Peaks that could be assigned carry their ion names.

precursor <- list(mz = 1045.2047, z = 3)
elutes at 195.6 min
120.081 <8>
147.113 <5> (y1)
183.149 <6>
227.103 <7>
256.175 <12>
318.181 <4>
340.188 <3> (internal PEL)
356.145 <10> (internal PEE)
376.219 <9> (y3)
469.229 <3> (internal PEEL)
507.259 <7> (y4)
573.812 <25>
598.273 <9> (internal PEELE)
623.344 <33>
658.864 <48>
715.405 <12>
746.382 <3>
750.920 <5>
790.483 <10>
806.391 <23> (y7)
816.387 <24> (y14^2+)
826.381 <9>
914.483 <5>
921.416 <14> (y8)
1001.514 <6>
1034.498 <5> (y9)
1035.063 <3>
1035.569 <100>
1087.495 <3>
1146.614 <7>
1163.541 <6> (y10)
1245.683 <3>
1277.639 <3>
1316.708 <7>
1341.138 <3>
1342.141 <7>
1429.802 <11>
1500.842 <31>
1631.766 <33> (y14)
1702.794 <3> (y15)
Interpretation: (+42.01)-KGPAPELQGVEVALAPEELELDPMAMTQK, highly likely, 85%; alternatively something unlisted, less likely, 15%
Mods: acetylation on the N-terminus
Chemical formula: C137H225N33O46S2
Theoretical neutral mass: 3132.5723 Da
Error: +6.4 ppm
From protein: Splicing factor 3B subunit 2 (SF3B2, Q13435)
Position in protein: 815-843
Measured neutral mass: 3132.592 Da
Order not fixed by the main ion series: K1-L14, P16-L19, P23-A25, T27-Q28

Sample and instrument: The sample was taken from Homo sapiens. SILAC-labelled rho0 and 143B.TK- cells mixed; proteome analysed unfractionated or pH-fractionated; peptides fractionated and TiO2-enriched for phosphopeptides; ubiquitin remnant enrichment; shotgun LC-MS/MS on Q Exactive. Conditions of this sample: material: cells; strain: 143B.TK- and its rho0 derivative (mixed); method: SILAC labelling, Q Exactive; silac mix: rho0 cells versus parental 143B.TK- cells. Peptides were produced with trypsin as the protease. Fragmentation was carried out by HCD.